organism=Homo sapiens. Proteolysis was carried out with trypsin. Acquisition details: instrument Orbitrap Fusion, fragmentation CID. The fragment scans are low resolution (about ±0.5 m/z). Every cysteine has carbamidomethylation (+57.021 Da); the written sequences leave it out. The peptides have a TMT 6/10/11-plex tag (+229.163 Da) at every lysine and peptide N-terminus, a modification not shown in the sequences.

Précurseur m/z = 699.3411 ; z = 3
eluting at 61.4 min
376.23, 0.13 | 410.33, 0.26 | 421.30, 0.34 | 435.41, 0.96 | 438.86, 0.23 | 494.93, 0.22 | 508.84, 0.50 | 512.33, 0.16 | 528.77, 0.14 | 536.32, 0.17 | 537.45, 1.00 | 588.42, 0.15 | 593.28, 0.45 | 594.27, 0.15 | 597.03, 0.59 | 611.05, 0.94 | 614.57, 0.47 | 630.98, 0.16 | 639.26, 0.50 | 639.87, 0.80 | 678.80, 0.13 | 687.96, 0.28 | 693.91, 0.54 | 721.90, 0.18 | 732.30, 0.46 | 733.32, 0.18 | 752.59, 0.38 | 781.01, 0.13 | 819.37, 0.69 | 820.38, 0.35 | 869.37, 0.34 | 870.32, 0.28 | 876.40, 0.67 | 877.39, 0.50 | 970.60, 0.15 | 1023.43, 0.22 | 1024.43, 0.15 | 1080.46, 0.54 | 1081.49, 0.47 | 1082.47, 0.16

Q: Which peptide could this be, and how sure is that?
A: CEVNHFGFGPEGCK (confident)

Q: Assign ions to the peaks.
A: 376.23 y1; 410.33 y5^2; 435.41 b5^2; 438.86 y6^2; 508.84 b6^2; 512.33 y7^2; 536.32 y2; 537.45 b7^2; 593.28 y3; 594.27 y3 13C; 611.05 b8^2; 614.57 y9^2; 639.26 b9^2; 678.80 b10-18^2; 687.96 b10^2; 732.30 b4; 733.32 b4 13C; 752.59 b11^2; 781.01 b12^2; 819.37 y5; 820.38 y5 13C; 869.37 b5; 876.40 y6; 1023.43 y7; 1024.43 y7 13C; 1080.46 y8

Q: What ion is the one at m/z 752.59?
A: m/z: 752.59 | Ion: b11^2 | Description: the first 11 residues (CEVNHFGFGPE), charge 2+

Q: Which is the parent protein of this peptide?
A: Laminin subunit gamma-1 (LAMC1, P11047), residues 968 to 981.